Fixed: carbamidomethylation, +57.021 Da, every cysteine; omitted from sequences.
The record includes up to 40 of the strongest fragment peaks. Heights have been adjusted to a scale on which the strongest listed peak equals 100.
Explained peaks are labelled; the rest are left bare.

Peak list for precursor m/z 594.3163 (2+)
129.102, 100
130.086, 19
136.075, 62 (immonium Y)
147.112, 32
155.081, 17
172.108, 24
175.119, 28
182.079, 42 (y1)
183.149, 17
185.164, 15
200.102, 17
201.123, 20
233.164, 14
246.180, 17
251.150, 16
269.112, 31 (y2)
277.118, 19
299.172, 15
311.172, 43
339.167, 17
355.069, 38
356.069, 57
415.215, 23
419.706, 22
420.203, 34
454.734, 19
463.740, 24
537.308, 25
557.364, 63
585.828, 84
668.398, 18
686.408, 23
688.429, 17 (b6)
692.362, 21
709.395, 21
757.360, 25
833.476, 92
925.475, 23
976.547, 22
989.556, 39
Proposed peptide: LKGYLISGSSY (prob. 60%)

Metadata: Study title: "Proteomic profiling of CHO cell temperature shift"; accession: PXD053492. The sample originates from Cricetulus griseus. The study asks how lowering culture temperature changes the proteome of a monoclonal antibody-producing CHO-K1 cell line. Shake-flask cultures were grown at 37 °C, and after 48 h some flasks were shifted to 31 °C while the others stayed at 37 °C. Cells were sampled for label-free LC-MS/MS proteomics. Sample details: strain: CHO-K1 (monoclonal antibody producing); material: cells; medium: SFM-II; treatment: temperature shift to 31 °C. Cleavage enzyme: trypsin. Fragmentation by HCD; spectra measured on Orbitrap Eclipse.